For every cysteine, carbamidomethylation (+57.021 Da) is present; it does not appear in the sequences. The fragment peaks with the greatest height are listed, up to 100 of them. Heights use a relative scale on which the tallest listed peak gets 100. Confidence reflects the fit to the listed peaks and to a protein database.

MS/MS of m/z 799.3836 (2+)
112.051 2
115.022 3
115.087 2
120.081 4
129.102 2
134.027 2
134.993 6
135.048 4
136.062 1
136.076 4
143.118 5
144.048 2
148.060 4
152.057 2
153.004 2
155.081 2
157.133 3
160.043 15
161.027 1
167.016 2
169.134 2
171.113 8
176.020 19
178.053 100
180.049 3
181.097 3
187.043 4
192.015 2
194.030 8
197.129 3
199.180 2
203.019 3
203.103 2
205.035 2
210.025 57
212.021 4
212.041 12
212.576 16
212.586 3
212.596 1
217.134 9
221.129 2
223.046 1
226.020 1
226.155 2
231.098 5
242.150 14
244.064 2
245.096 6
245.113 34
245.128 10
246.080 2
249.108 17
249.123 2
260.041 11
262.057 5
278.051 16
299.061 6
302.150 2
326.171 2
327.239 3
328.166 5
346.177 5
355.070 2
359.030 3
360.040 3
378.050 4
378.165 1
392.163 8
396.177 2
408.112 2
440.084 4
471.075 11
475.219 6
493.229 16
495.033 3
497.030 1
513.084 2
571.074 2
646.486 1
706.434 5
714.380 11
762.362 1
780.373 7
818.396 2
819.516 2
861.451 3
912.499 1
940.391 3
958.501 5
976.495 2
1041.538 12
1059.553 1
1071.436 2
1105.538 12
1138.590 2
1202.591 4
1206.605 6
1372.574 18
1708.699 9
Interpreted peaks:
120.08,Imm-F
136.08,Imm-Y
148.06,y1
181.10,b2-CH4SO
231.10,y2-H2O
245.10,b2
249.11,y2
328.17,b3-CH4SO
378.17,y3-H2O
392.16,b3
396.18,y3
475.22,y4-H2O
493.23,y4
762.36,b6-H2O
780.37,b6
818.40,y7
912.50,b8-CH4SO
976.50,b8
1041.54,b9-CH4SO
1105.54,b9
1138.59,b10-CH4SO
1202.59,b10
1206.61,y10
Peptide call: M[+15.9949]PFPKYPVEPFTE, almost certain
Mods: oxidation on M1
Elemental formula: C77H108N14O21S
Intensity explained: 20%
Neutral mass: 1596.753 Da

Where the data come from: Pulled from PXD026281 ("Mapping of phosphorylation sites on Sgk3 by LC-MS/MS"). The sample analysed here came from Homo sapiens. Sample conditions: strain: Sf9 insect cells (expression host); material: purified recombinant Sgk3 protein; extract: GluC digest. Protease for the digest: Glu-C. For these measurements the instrument was Q Exactive. Note that fragments of known charge are reported as if singly charged.